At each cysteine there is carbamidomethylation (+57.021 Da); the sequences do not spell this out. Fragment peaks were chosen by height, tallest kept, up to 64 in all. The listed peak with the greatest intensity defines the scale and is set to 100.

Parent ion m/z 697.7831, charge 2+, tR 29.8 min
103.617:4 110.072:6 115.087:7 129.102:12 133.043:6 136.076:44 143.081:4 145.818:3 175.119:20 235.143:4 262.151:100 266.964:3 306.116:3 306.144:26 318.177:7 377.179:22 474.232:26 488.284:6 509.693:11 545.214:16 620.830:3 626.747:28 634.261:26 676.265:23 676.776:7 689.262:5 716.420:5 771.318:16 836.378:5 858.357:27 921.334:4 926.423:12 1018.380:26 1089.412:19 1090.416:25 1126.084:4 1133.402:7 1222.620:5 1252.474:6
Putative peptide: [+43.0058]-VYACSHCPDSR
Certainty: 0.99
PTMs: carbamylation on the N-terminus; Formula: C55H83N19O20S2; Calculated mass: 1393.5503 Da; Matched intensity: 82%; Bond coverage: 10 of 10; Taxon: Homo sapiens; Order not shown by the fragments: none
Fragment assignments:
  262.151 y2+
  136.076 imm Y
  626.747 y10++
  858.357 y7+
  306.144 b2+
  1018.380 b8+
  634.261 y5+
  474.232 y4+
  1090.416 y9+ 13C
  377.179 b3+
  175.119 y1+
  1089.412 y9+
  545.214 y9++
  771.318 y6+
  509.693 b8++
  1133.402 b9+
  115.087 a1+
  133.043 imm C(cam)
  1252.474 y10+
  110.072 imm H
  689.262 parent-NH3++
  921.334 b7+
  143.081 b1+

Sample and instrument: Sample species: Homo sapiens. Conditions of this sample: strain: U2OS; treatment: hydroxyurea; time: 24 h; extract: His10-SUMO-2 conjugate purification (denaturing). Proteolytic enzyme: trypsin. The fragments were produced by HCD.